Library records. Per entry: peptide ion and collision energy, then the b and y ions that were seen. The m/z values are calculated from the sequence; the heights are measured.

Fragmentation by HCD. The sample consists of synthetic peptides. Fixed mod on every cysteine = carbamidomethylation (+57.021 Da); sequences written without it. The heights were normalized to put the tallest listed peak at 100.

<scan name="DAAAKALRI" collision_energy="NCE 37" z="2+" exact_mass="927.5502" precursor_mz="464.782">
<Mz>187.071 258.108 288.203 300.713 329.146 336.232 371.750 399.235 401.287 407.269 472.324 528.278 600.419 671.456 742.493</Mz>
<relInt>100 47 10 14 3 12 15 3 13 8 69 2 45 41 23</relInt>
<annotation>"b2" "b3" "y2" "y5 2+" "b4" "y6 2+" "y7 2+" "b8 2+" "y3" "y8 2+" "y4" "b6" "y5" "y6" "y7"</annotation>
</scan>

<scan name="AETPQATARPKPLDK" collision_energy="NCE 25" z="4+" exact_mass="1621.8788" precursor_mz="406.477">
<Mz>147.113 201.087 236.642 262.140 302.135 366.221 375.224 441.258 462.785 472.277 474.940 513.309 548.827 612.857 661.383 697.424</Mz>
<relInt>9 37 3 6 8 2 1 100 5 5 34 14 39 29 16 2</relInt>
<annotation>"y1" "b2" "y4 2+" "y2" "b3" "y10 3+" "y3" "y12 3+" "y8 2+" "y4" "y13 3+" "y9 2+" "y10 2+" "y11 2+" "y12 2+" "y6"</annotation>
</scan>

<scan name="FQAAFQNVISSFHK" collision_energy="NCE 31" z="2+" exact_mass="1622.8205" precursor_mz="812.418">
<Mz>147.113 276.134 284.172 347.171 409.232 418.208 431.240 518.272 565.277 603.817 605.304 639.336 674.854 693.336 718.388 738.883 807.378 817.457 906.447 931.500 1019.531 1059.558 1206.627 1277.664 1348.701</Mz>
<relInt>6 100 19 66 1 23 8 13 6 4 40 3 11 2 34 3 2 15 5 32 1 28 48 32 58</relInt>
<annotation>"y1" "b2" "y2" "b3" "y7 2+" "b4" "y3" "y4" "b5" "y10 2+" "y5" "y11 2+" "y12 2+" "b6" "y6" "y13 2+" "b7" "y7" "b8" "y8" "b9" "y9" "y10" "y11" "y12"</annotation>
</scan>

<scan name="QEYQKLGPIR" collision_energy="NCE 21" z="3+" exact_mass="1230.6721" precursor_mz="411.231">
<Mz>175.119 193.132 221.642 258.108 278.184 288.203 342.232 385.256 395.708 406.261 421.172 442.277 487.793 549.230 552.314 555.361 677.325 683.456</Mz>
<relInt>7 19 10 5 9 4 34 47 1 18 6 100 71 2 15 31 2 7</relInt>
<annotation>"y1" "y3 2+" "y4 2+" "b2" "y5 2+" "y2" "y6 2+" "y3" "b6 2+" "y7 2+" "b3" "y4" "y8 2+" "b4" "y9 2+" "y5" "b5" "y6"</annotation>
</scan>

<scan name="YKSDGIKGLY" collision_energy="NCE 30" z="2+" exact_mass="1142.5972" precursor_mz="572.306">
<Mz>182.081 292.166 295.165 352.187 379.198 396.716 425.227 480.282 481.769 490.774 494.225 551.246 593.366 650.387 664.330 765.414 792.425 849.446 852.446 962.531 980.541</Mz>
<relInt>30 55 6 2 8 1 5 31 26 53 9 1 3 16 12 11 9 6 100 12 5</relInt>
<annotation>"y1" "b2" "y2" "y3" "b3" "b7 2+" "b8 2+" "y4" "b9 2+" "y9 2+" "b4" "b5" "y5" "y6" "b6" "y7" "b7" "b8" "y8" "b9" "y9"</annotation>
</scan>

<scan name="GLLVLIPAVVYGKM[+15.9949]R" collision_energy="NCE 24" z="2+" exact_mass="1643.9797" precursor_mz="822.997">
<Mz>171.113 284.197 322.154 383.265 496.349 507.271 518.784 575.326 609.433 631.868 670.334 681.402 737.944 769.403 868.471 876.592 939.508 1036.561 1149.645 1262.729 1361.797</Mz>
<relInt>2 24 1 33 79 3 14 9 53 10 3 8 5 4 2 2 2 100 13 10 2</relInt>
<annotation>"b2" "b3" "y2" "b4" "b5" "y4" "y9 2+" "y10 2+" "b6" "y11 2+" "y5" "y12 2+" "y13 2+" "y6" "y7" "b9" "y8" "y9" "y10" "y11" "y12"</annotation>
</scan>

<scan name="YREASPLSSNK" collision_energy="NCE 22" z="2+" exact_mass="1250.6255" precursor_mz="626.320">
<Mz>147.113 261.156 320.172 348.188 352.672 435.220 449.214 452.730 520.251 553.267 607.283 645.357 732.389 803.426 817.420 904.452 932.468 991.484 1105.527</Mz>
<relInt>61 66 22 58 12 66 15 24 19 15 93 61 12 10 100 58 42 53 61</relInt>
<annotation>"y1" "y2" "b2" "y3" "b6 2+" "y4" "b3" "b8 2+" "b4" "b10 2+" "b5" "y6" "y7" "y8" "b7" "b8" "y9" "b9" "b10"</annotation>
</scan>

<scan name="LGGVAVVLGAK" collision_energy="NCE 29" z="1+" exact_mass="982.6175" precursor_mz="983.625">
<Mz>147.113 171.113 218.150 228.134 275.171 327.203 388.255 398.240 487.324 497.308 586.392 596.377 657.429 709.461 756.498 766.482 813.519 837.519 870.541</Mz>
<relInt>3 2 2 4 15 17 73 38 75 100 27 92 25 33 3 20 10 28 7</relInt>
<annotation>"y1" "b2" "y2" "b3" "y3" "b4" "y4" "b5" "y5" "b6" "y6" "b7" "y7" "b8" "y8" "b9" "y9" "b10" "y10"</annotation>
</scan>

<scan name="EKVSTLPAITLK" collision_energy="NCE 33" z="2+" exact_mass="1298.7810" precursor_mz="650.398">
<Mz>147.113 258.145 260.197 357.213 361.245 444.245 474.329 545.366 585.876 642.419 658.377 755.503 826.467 856.550 939.551 943.582 1040.599 1042.651</Mz>
<relInt>13 22 10 55 30 6 10 2 10 100 4 25 3 27 2 100 2 60</relInt>
<annotation>"y1" "b2" "y2" "b3" "y3" "b4" "y4" "y5" "y11 2+" "y6" "b6" "y7" "b8" "y8" "b9" "y9" "b10" "y10"</annotation>
</scan>

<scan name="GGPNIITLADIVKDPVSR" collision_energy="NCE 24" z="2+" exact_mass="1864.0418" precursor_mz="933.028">
<Mz>175.119 212.103 326.146 439.230 458.272 552.314 573.299 653.362 657.375 701.394 713.917 766.446 800.462 837.483 876.007 913.547 952.510 1028.573 1065.594 1099.611 1164.662 1212.695 1292.757 1313.742 1407.784 1426.826</Mz>
<relInt>8 6 5 20 100 14 22 7 3 15 4 11 14 8 8 15 7 17 8 32 6 13 4 40 41 27</relInt>
<annotation>"y1" "b3" "b4" "b5" "y4" "b6" "y5" "b7" "y12 2+" "y6" "y13 2+" "b8" "y7" "b9" "y16 2+" "y8" "b10" "y9" "b11" "y10" "b12" "y11" "b13" "y12" "b14" "y13"</annotation>
</scan>

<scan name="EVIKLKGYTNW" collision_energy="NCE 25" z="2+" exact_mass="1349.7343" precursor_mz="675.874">
<Mz>205.097 229.118 319.140 342.202 420.188 470.297 505.277 516.808 561.819 573.830 583.381 611.353 640.273 711.476 768.367 768.498 881.452 931.561 1009.547 1032.609 1122.631 1146.652</Mz>
<relInt>52 100 43 20 23 11 18 7 80 64 32 20 16 23 43 7 71 29 84 30 50 21</relInt>
<annotation>"y1" "b2" "y2" "b3" "y3" "b4" "y8 2+" "b9 2+" "y9 2+" "b10 2+" "b5" "y10 2+" "y5" "b6" "y6" "b7" "y7" "b8" "y8" "b9" "y9" "b10"</annotation>
</scan>

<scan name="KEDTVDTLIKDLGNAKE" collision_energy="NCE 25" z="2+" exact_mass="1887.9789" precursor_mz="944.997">
<Mz>276.155 631.341 688.315 871.470 874.463 880.949 1201.679</Mz>
<relInt>20 40 40 100 40 20 20</relInt>
<annotation>"y2" "y6" "b6" "b16 2+" "y8" "y16 2+" "y11"</annotation>
</scan>

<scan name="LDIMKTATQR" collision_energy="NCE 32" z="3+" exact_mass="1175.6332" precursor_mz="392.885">
<Mz>175.119 229.118 303.178 352.706 404.225 418.226 474.768 475.262 532.282 576.310 704.405 835.445</Mz>
<relInt>16 34 4 15 15 13 5 33 16 100 56 33</relInt>
<annotation>"y1" "b2" "y2" "y6 2+" "y3" "y7 2+" "y8 2+" "y4" "y9 2+" "y5" "y6" "y7"</annotation>
</scan>